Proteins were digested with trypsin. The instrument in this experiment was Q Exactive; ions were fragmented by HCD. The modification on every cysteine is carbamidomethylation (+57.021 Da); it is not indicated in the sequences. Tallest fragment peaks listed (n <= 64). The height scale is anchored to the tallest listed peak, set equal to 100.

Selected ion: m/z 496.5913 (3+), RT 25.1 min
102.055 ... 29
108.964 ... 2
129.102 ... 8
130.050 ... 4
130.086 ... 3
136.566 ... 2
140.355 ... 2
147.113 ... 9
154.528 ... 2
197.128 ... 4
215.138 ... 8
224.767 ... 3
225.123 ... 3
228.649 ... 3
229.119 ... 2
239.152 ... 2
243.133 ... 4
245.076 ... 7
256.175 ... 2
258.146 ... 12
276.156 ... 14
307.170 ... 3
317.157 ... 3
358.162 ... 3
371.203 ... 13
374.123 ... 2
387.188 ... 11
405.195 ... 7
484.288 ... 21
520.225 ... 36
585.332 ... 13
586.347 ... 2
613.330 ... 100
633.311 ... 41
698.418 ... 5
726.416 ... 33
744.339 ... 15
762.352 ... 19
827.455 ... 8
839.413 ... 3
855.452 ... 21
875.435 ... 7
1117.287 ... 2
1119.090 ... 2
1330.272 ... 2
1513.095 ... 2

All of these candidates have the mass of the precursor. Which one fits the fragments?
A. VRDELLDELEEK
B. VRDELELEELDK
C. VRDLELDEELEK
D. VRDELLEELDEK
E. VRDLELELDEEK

Option E, VRDLELELDEEK. Looking at matched b and y ions, we get 10 for A, 9 for B, 10 for C, 12 for D and 15 for E.

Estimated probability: 99%
Peaks accounted for:
613.330	b5
633.311	y5
520.225	y4
726.416	b6
102.055	immonium E
484.288	b4
855.452	b7
762.352	y6
744.339	y6-H2O
276.156	y2
371.203	b3
585.332	a5
258.146	y2-H2O
387.188	y3-H2O
147.113	y1
215.138	LE-CO internal
129.102	y1-H2O
405.195	y3
875.435	y7
245.076	DE internal
698.418	a6
243.133	LE internal
225.123	LE-H2O internal
307.170	b5^2+
317.157	y5^2+
130.086	y1-NH3
358.162	DLE internal
229.119	DL internal
239.152	b2-NH3
256.175	b2